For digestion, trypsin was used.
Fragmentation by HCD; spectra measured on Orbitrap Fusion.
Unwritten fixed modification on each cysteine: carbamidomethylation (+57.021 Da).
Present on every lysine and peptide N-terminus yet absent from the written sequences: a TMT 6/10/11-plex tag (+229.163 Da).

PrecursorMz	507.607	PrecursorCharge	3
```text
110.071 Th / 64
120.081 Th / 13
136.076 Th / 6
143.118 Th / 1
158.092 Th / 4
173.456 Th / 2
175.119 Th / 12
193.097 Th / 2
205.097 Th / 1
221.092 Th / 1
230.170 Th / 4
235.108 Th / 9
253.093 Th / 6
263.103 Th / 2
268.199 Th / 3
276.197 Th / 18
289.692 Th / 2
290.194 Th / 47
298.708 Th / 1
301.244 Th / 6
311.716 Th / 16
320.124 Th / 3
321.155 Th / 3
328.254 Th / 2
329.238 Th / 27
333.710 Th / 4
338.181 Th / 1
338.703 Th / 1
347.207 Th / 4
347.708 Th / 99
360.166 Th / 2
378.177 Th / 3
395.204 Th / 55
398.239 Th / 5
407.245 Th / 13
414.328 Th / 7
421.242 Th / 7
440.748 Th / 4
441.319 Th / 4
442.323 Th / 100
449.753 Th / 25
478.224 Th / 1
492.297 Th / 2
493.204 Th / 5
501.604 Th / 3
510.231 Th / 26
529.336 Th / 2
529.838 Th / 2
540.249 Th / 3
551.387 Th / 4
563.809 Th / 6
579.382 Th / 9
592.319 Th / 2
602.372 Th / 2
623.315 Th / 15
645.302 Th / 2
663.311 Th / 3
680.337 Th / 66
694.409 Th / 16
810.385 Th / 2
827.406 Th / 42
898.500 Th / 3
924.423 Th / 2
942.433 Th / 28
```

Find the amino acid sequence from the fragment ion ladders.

The neutral mass calculated from the precursor m/z 507.607 and charge 3+ is 1519.799 Da.

With water plus a proton (19.018) as the starting point, the y ladder from the C-terminus reads:
y1 175.119: +156.101 = R
y2 338.181: +163.062 = Y
y3 395.204: +57.023 = G
y4 510.231: +115.027 = D
y5 623.315: +113.084 = L/I
y6 680.337: +57.022 = G
y7 827.406: +147.069 = F
y8 942.433: +115.027 = D
The last y ion falls 578.37 short of MH+, which corresponds to an unresolved gap

b series | from N-terminus | start H+ (1.007):
b1 329.238: +328.231 = V with the terminal +229.16
b2 442.323: +113.085 = L/I
b3 579.382: +137.059 = H
b4 694.409: +115.027 = D
b6 898.500: +204.091 = maybe F + G; order not shown

Peptide: VLHDFGLDGYR | calculated mass: 1519.799 Da. The masses do not tell L from I, so that choice is not read from the ladders.

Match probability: 99%
Fragment annotation: y1 +R 175.12 | y2 +Y 338.18 | y3 +G 395.20 | y4 +D 510.23 | y5 +L 623.32 | y6 +G 680.34 | y7 +F 827.41 | y8 +D 942.43 | y9++ +H 540.25 | b1 +V 329.24 | b2 +L 442.32 | b3 +H 579.38 | b3++ 290.19 | b4 +D 694.41 | b4++ 347.71 | b5++ +F 421.24 | b6 +G 898.50 | b6++ 449.75 | b8++ +LD 563.81 | b9++ +G 592.32 | y1-NH3 158.09 | y2-NH3 321.16 | y3-NH3 378.18 | y4-NH3 493.20 | y6-NH3 663.31 | y7-NH3 810.39 | y8-H2O 924.42 | b4-H2O++ 338.70 | b6-H2O++ 440.75 | a1 301.24 | a2 414.33 | a3 551.39 | prec-H2O+++ 501.60 | internal-GY-CO 193.10 | internal-FG 205.10 | internal-GY 221.09 | internal-DF-CO 235.11 | internal-HD 253.09 | internal-DF 263.10 | internal-DFG 320.12 | H immonium 110.07 | F immonium 120.08 | Y immonium 136.08 | whole tag 230.17